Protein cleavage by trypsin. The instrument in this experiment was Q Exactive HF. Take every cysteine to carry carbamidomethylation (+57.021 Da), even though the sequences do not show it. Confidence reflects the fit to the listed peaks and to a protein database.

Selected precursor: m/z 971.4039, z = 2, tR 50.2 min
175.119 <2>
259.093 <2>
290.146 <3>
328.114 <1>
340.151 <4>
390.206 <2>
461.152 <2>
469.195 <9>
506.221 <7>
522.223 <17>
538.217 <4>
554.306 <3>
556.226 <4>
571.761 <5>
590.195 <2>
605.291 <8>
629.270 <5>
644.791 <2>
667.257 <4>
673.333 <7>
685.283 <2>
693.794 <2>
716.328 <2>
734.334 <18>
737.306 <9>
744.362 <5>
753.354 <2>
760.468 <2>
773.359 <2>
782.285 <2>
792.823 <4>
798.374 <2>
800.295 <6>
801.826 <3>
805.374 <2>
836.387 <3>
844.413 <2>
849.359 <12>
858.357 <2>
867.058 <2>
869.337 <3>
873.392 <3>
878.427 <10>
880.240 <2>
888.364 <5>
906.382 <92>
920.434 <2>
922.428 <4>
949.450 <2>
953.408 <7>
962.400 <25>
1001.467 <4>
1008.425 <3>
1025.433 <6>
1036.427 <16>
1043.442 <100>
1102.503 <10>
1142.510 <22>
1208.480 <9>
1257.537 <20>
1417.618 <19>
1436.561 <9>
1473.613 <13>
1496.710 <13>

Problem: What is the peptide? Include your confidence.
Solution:
#1 [Gln->pyro-Glu]-QVEESEDVHGDEVSEDR, probability 0.99

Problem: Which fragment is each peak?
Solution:
y9: 1043.442
y8: 906.382
precursor-18(2+): 962.400
y10: 1142.510
y11: 1257.537
y6: 734.334
y9(2+): 522.223
b9: 1036.427
y13: 1473.613
y7: 849.359
b11: 1208.480
y13(2+): 737.306
b4: 469.195
y5: 605.291
y4: 506.221
b7: 800.295
y9-18: 1025.433
y11(2+): 629.270
y10(2+): 571.761
y8-18: 888.364
b5: 556.226
y14-18(2+): 792.823
b3: 340.151
b6-18: 667.257
b5-18: 538.217
y14(2+): 801.826
y2: 290.146
a9: 1008.425
y1: 175.119
internal-EE: 259.093
b7-18: 782.285
y12(2+): 693.794
internal-ESED: 461.152
y6-18: 716.328
y12-17(2+): 685.283

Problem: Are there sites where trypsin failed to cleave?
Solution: Count: 0.

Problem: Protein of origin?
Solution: Nucleolar protein 56 (BN1205_004330, B9PPQ9, Toxoplasma gondii), residues 503 to 519.

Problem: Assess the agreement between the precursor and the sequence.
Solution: By calculation the m/z is 971.4009, which means an error of +3.1 ppm.

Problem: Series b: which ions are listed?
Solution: b3, b4, b5, b7, b9 and b11.